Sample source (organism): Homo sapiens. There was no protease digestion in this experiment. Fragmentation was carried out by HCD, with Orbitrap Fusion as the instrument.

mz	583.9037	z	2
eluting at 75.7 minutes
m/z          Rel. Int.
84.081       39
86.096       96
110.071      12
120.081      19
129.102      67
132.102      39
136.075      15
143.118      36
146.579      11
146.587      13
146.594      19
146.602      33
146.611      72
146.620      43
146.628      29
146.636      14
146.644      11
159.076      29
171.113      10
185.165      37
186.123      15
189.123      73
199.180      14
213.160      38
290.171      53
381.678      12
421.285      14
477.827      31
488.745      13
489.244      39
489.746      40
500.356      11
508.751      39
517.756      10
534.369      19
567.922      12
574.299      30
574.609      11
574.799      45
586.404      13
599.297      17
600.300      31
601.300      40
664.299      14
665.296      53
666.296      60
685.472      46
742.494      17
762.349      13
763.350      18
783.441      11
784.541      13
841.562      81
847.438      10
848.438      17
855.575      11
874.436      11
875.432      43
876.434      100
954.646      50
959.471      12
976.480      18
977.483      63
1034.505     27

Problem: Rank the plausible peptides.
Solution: VLIGVGKLLRV
ID confidence: 99%

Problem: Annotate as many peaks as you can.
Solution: 500.36 (y4), 685.47 (y6), 784.54 (y7), 841.56 (y8), 421.29 (y8++), 954.65 (y9), 477.83 (y9++), 534.37 (y10++), 213.16 (b2), 185.17 (a2), 84.08 (immonium K-NH3), 86.10 (immonium L/I)

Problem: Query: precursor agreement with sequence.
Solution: Since the calculated m/z is 583.9028, the error works out to +1.5 ppm.